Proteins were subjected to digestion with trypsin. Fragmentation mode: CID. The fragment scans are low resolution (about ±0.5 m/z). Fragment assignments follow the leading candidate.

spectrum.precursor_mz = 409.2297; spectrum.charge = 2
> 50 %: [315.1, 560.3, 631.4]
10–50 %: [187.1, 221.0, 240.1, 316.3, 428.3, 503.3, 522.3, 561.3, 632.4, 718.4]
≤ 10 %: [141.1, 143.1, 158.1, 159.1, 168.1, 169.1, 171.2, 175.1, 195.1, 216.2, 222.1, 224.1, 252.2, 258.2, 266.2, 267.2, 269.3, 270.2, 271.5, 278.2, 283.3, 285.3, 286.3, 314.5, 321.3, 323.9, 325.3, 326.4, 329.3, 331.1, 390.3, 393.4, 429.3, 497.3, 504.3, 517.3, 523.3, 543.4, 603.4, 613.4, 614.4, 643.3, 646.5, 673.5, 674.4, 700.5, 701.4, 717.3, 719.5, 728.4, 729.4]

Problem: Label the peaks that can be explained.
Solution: 631.4 [y6]; 315.1 [b4]; 560.3 [y5]; 718.4 [y7]; 632.4 [y6 13C]; 187.1 [b2]; 503.3 [y4]; 240.1 [b3-H2O]; 561.3 [y5 13C]; 428.3 [b5]; 175.1 [y1]; 159.1 [a2]; 719.5 [y7 13C]; 169.1 [b2-H2O]; 504.3 [y4 13C]; 700.5 [y7-H2O]; 429.3 [b5 13C]; 252.2 [y4^2+]

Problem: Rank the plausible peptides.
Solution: {"VSAGLSQR": "99%"}

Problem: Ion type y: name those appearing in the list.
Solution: y1, y4, y5, y6 and y7.

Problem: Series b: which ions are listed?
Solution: b2, b4 and b5.

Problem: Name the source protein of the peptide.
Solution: Transcriptional regulator (B9G79_06785, A0A1Z3N770, Bdellovibrio bacteriovorus), residues 16 to 23 (not unique: other genes encoding it, 1).